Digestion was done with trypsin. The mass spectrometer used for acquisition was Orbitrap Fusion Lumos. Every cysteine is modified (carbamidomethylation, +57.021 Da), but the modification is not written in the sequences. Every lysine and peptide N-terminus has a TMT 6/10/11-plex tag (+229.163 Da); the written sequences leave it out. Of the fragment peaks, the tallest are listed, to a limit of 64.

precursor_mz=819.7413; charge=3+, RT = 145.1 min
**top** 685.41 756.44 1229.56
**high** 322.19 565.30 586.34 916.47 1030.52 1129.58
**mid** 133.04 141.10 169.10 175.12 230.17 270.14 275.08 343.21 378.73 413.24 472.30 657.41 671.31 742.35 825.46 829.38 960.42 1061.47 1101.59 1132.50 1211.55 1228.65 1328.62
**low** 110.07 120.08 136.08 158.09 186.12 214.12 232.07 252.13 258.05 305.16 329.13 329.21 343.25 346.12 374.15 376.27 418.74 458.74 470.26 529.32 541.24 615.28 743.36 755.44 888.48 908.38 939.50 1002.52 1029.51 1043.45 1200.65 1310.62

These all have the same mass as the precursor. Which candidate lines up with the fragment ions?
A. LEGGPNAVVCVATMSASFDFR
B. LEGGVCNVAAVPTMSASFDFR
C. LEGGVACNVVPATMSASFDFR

Choose C, LEGGVACNVVPATMSASFDFR. Matches among the b and y ions: 12 for A, 14 for B and 21 for C.

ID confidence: firm
Identified fragments:
- 120.08: imm F
- 133.04: imm C(cam)
- 141.10: PA-CO internal
- 158.09: y1-NH3
- 169.10: PA internal
- 175.12: y1
- 186.12: NV-CO internal
- 214.12: NV internal
- 230.17: whole tag
- 232.07: AC internal
- 252.13: PAT-H2O internal
- 270.14: PAT internal
- 275.08: CN internal
- 305.16: y2-NH3
- 322.19: y2
- 343.25: b1
- 346.12: ACN internal
- 374.15: CNV internal
- 472.30: b2
- 529.32: b3
- 586.34: b4
- 615.28: y11++
- 657.41: a5
- 671.31: y5
- 685.41: b5
- 742.35: y6
- 756.44: b6
- 829.38: y7
- 888.48: a7
- 916.47: b7
- 960.42: y8
- 1002.52: a8
- 1030.52: b8
- 1043.45: y9-H2O
- 1061.47: y9
- 1101.59: a9
- 1129.58: b9
- 1132.50: y10
- 1200.65: a10
- 1211.55: y11-H2O
- 1228.65: b10
- 1229.56: y11
- 1310.62: y12-H2O
- 1328.62: y12